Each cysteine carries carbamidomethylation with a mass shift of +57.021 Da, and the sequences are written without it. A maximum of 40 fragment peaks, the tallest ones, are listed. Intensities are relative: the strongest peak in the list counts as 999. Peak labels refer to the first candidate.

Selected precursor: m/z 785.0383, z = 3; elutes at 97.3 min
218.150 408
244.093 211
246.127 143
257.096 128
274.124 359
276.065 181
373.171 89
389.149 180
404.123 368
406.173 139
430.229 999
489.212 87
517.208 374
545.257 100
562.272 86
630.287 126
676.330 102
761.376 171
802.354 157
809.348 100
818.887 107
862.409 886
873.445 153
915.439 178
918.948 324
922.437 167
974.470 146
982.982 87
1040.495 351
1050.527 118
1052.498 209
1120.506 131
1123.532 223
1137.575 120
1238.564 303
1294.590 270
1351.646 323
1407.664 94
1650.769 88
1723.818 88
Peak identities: y2 +AK at 218.150, y4 +PD at 430.229, y5 +D at 545.257, y7 +QQ(+0.98) at 802.354, y8 +L at 915.439, y9 +H at 1052.498, y10 +A at 1123.532, y10++ at 562.272, y11 +D at 1238.564, y12 +L at 1351.646, y12++ at 676.330, y14++ +AV at 761.376, y15++ +D at 818.887, y16 +S at 1723.818, y16++ at 862.409, y17++ +I at 918.948, y18++ +Q at 982.982, y19++ +D at 1040.495, y20++ +C at 1120.506, b2 +IC at 274.124, b3 +D at 389.149, b4 +Q at 517.208, b5 +I at 630.287, y18-NH3++ at 974.470, a2 at 246.127, a4 at 489.212, internal DQ at 244.093, internal CD at 276.065, internal SDAV at 373.171, internal CDQ at 404.123
Candidate peptides:
1) ICDQISDAVLDAHLQQ(+0.98)DPDAK [uncertain, 50%]
2) ICDQISDAVLDAHLQ(+0.98)QDPDAK [uncertain, 45%]
Protein: S-adenosylmethionine synthase isoform type-2 (MAT2A, P31153) | Position in protein: 33-53 | Taxon: Homo sapiens | Neutral mass: 2352.093 Da

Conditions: The sample was obtained from Homo sapiens. Sample details: run type: fraction series; material: cell lysate tryptic digest; method: 2D SCX-RP UHPLC-MS/MS, long gradients; fraction: SCX 20 mM salt step. The digesting enzyme was trypsin. Note that fragmentation was by HCD.